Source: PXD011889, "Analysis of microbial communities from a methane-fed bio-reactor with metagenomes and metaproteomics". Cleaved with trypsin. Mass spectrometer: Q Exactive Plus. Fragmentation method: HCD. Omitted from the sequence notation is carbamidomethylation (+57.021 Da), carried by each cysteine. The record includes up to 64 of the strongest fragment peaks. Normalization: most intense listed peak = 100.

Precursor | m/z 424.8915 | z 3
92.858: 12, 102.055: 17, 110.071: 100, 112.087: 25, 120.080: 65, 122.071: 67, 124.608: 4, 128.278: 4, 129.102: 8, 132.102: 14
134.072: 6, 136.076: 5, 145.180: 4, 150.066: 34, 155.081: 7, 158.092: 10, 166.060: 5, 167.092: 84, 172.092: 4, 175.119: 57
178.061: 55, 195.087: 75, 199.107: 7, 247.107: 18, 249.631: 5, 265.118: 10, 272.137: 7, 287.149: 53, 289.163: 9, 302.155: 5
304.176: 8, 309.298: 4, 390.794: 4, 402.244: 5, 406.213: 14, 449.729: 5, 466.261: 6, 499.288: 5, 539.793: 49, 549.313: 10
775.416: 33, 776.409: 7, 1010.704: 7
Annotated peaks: 110.071 (imm H); 167.092 (a2); 195.087 (b2); 120.080 (imm F); 175.119 (y1); 539.793 (y8^2); 775.416 (y6); 112.087 (imm R-17); 102.055 (imm E); 549.313 (y4); 158.092 (y1-17); 289.163 (y2); 304.176 (int FR); 272.137 (y2-17); 466.261 (y7^2); 249.631 (b4^2); 402.244 (y3)
Matches:
#1 GHFRPEFLNR (confidence 75%)
#2 GHFRPEFINR (confidence 25%)
Precursor neutral mass: 1271.653 Da